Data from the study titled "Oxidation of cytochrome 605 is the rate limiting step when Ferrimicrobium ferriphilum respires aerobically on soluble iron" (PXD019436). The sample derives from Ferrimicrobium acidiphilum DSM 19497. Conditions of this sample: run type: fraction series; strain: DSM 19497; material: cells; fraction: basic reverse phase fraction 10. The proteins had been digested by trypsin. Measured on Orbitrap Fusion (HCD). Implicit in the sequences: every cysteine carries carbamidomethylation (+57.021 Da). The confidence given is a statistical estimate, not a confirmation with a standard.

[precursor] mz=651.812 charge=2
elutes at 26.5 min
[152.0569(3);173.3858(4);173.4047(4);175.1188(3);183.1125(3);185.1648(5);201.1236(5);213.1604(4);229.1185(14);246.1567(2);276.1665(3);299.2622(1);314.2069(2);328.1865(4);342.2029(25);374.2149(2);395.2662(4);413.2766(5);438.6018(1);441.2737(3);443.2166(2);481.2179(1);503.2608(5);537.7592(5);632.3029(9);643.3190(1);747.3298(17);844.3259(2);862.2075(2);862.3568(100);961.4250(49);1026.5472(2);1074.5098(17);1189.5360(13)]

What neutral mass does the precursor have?
1301.609 Da. Working: subtract the proton mass 1.00728 from the m/z, then multiply by 2.

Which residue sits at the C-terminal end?
It is arginine (R).

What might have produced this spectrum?
LDLVDDEEQAR - 99%

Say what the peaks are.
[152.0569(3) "unknown";173.3858(4) "unknown";173.4047(4) "unknown";175.1188(3) "y_1";183.1125(3) "unknown";185.1648(5) "internal LV-CO";201.1236(5) "a_2";213.1604(4) "internal LV";229.1185(14) "b_2";246.1567(2) "y_2";276.1665(3) "unknown";299.2622(1) "unknown";314.2069(2) "a_3";328.1865(4) "internal DLV";342.2029(25) "b_3";374.2149(2) "y_3";395.2662(4) "unknown";413.2766(5) "a_4";438.6018(1) "unknown";441.2737(3) "b_4";443.2166(2) "internal DLVD";481.2179(1) "y_8++";503.2608(5) "y_4";537.7592(5) "y_9++";632.3029(9) "y_5";643.3190(1) "unknown";747.3298(17) "y_6";844.3259(2) "unknown";862.2075(2) "unknown";862.3568(100) "y_7";961.4250(49) "y_8";1026.5472(2) "unknown";1074.5098(17) "y_9";1189.5360(13) "y_10"]

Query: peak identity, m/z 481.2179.
m/z 481.2179 is due to y_8++, that is, the last 8 residues (VDDEEQAR), charge 2+.

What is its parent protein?
GTPase Obg (obg, A0A0D8FXR1), residues 284 to 294.